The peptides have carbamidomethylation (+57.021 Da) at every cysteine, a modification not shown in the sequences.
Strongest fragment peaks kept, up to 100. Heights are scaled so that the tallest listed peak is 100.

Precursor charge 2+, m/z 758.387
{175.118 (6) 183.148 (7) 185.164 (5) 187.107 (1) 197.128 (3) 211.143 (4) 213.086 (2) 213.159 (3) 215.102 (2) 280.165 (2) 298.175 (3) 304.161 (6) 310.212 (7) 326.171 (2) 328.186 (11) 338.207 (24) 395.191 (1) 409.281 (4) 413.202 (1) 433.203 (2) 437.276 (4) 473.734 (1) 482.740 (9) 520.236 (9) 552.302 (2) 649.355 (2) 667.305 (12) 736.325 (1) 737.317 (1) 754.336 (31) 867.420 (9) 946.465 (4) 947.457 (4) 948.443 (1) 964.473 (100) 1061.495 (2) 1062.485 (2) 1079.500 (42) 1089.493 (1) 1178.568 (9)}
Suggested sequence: [-17.0265]-QIIVDPLSFSEER
Confidence: 99%
Chemical formula: C68H106N16O23
Calculated mass: 1514.7617 Da
Intensity explained: 97%
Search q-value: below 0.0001
Neutral mass: 1514.759 Da
Order not shown by the fragments: Q1-I3
Ions assigned: 175.12: y1 | 183.15: internal PL-CO | 185.16: internal IV-CO | 187.11: internal VD-CO | 197.13: a2 | 211.14: internal PL | 213.09: internal DP | 213.16: internal IV | 215.10: internal VD | 280.17: internal PLS-H2O | 298.18: internal PLS | 304.16: y2 | 310.21: a3 | 326.17: internal DPL | 328.19: internal IVD | 338.21: b3 | 409.28: a4 | 413.20: internal DPLS | 433.20: y3 | 437.28: b4 | 473.73: y8-H2O²⁺ | 482.74: y8²⁺ | 520.24: y4 | 552.30: b5 | 649.36: b6 | 667.31: y5 | 736.33: y6-H2O | 737.32: y6-NH3 | 754.34: y6 | 867.42: y7 | 946.47: y8-H2O | 964.47: y8 | 1061.50: y9-H2O | 1079.50: y9 | 1178.57: y10

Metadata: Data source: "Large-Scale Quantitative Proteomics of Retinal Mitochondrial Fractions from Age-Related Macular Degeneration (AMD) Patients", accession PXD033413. The sample originates from Homo sapiens. Sample conditions: material: retinal pigment epithelium, organelle-enriched fraction; clinical group: early AMD (Minnesota Grading System stage 2). For digestion, trypsin was used. Instrument = Orbitrap Fusion Lumos.